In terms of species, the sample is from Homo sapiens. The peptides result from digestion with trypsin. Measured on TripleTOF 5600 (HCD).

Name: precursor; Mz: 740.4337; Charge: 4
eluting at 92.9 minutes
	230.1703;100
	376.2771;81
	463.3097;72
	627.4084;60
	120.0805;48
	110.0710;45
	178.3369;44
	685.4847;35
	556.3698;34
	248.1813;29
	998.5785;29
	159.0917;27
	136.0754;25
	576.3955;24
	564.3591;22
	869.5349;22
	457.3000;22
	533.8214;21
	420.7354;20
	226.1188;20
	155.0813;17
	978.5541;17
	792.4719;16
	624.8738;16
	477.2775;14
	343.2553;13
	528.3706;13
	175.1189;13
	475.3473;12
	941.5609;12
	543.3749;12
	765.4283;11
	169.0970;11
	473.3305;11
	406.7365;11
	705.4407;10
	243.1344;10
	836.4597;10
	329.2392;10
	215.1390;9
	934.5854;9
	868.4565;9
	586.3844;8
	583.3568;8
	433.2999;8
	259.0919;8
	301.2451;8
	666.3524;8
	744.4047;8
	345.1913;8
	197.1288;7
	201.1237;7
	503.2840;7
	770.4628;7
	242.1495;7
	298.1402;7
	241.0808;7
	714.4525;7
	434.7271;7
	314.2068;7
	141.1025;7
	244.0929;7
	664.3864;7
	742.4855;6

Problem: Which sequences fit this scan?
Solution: {"[TMT6plex]-VQVALEELQDLK[TMT6plex]GVWSELSK[TMT6plex]": "firm"}

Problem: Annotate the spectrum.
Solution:
376.2771	y1
463.3097	y2
576.3955	y3
705.4407	y4
792.4719	y5
978.5541	y6
329.2392	b1
457.3000	b2
556.3698	b3
627.4084	b4
869.5349	b6
998.5785	b7
941.5609	b13++
301.2451	a1
528.3706	a3
586.3844	int(DLK[TMT6plex])
159.0917	W immonium
230.1703	intact tag